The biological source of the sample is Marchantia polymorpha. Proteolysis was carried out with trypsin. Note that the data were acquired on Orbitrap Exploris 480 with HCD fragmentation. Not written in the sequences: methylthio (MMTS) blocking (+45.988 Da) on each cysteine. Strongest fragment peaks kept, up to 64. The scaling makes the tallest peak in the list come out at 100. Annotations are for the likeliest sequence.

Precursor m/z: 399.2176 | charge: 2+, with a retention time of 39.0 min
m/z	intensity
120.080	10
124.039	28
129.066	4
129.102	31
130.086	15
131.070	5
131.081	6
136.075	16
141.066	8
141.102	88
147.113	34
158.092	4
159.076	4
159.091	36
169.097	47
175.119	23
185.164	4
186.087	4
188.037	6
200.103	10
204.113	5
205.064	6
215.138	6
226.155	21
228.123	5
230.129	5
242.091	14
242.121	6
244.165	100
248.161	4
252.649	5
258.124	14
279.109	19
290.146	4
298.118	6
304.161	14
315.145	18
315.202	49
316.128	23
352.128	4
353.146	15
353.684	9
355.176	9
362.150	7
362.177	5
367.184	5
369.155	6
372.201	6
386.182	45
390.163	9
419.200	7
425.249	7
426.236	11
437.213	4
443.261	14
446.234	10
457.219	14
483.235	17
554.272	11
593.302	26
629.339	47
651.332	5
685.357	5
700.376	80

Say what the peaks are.
147.113 -> y1, 244.165 -> y2, 315.202 -> y3, 443.261 -> y4, 629.339 -> y5, 700.376 -> y6, 169.097 -> b2, 355.176 -> b3, 483.235 -> b4, 554.272 -> b5, 129.102 -> y1-H2O, 130.086 -> y1-NH3, 226.155 -> y2-H2O, 425.249 -> y4-H2O, 426.236 -> y4-NH3, 141.102 -> a2, 200.103 -> QA internal, 230.129 -> AW-CO internal, 258.124 -> AW internal, 315.145 -> WQ internal, 386.182 -> AWQ internal, 457.219 -> AWQA internal, 159.091 -> imm(W)

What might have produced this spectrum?
PAWQAPK - secure

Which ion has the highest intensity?
The peak at m/z 244.165 comes from y2, that is, the last 2 residues (PK), charge 1+.